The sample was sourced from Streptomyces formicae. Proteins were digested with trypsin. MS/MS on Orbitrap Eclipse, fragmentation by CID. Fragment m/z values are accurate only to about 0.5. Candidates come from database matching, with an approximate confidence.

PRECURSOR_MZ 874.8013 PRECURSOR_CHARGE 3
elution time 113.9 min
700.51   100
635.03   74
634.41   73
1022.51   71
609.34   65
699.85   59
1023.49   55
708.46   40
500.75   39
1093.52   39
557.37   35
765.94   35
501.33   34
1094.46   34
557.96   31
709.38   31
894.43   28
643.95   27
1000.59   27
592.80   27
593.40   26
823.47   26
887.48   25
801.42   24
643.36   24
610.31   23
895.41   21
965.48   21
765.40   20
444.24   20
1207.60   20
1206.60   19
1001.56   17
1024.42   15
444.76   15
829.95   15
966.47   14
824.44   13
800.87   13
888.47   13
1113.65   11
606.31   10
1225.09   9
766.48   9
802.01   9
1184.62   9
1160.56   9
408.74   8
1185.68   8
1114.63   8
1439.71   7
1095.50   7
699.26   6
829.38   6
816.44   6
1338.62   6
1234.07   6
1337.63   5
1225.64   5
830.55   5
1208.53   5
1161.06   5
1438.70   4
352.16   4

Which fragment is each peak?
609.34 = y5+, 708.46 = y6+, 823.47 = y7+, 894.43 = y8+, 965.48 = y9+, 1022.51 = y10+, 1093.52 = y11+, 1206.60 = y12+, 1337.63 = y13+, 1438.70 = y14+, 606.31 = b3+, 352.16 = b4++, 816.44 = b5+, 408.74 = b5++, 887.48 = b6+, 444.24 = b6++, 1000.59 = b7+, 1113.65 = b8+, 557.37 = b8++, 1184.62 = b9+, 643.36 = b10++, 765.40 = b12++, 801.42 = b13++, 829.95 = b14++, 1160.56 = b21++, 1225.09 = b22++, 699.85 = b11-H2O++, 610.31 = y5+ M+1, 824.44 = y7+ M+1, 888.47 = b6+ M+1, 966.47 = y9+ M+1, 1001.56 = b7+ M+1, 1023.49 = y10+ M+1, 1094.46 = y11+ M+1, 1114.63 = b8+ M+1, 1185.68 = b9+ M+1, 1338.62 = y13+ M+1

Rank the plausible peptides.
1) [+304.2071]-GEDPLAILATMLAGAADVPAHER	firm, 99%

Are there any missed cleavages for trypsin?
Missed sites: 0.

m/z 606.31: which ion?
The peak at m/z 606.31 is b3+: the first 3 residues (GED), charge 1+.

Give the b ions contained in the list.
b3, b4, b5, b6, b7, b8, b9, b10, b12, b13, b14, b21 and b22.

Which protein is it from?
UDP-N-acetylmuramoyl-L-alanyl-D-glutamate--2,6-diaminopimelate ligase (murE, A0A291Q6H7), residues 422 to 444.